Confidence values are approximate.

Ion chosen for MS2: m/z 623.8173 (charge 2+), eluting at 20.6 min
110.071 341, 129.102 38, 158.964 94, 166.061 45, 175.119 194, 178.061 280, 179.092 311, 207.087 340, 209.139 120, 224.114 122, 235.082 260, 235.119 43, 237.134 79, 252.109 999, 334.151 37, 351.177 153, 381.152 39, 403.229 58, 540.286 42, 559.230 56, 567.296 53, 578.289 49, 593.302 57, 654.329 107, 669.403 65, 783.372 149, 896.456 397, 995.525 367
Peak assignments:
175.119  y1 +R
403.229  y3 +VE
540.286  y4 +H
654.329  y5 +N
783.372  y6 +E
896.456  y7 +L
995.525  y8 +V
252.109  b2 +(cam)-GH
351.177  b3 +V
593.302  b5 +LE
224.114  a2
209.139  internal HV-CO
237.134  internal HV
381.152  internal ENH
110.071  H immonium
Ranked matches:
1) (cam)-GHVLENHVER - 0.40
2) GH(cam)VLENHVER - 0.35
The fragments leave the site open.
Observed mass: 1245.620 Da

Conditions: Sample source (organism): Mus musculus. Recorded for this sample: strain: CD1; material: plasma; extract: heparin-bound fraction; health: normal pancreas. Proteolysis was carried out with trypsin. Tandem mass spectra were obtained on Q Exactive.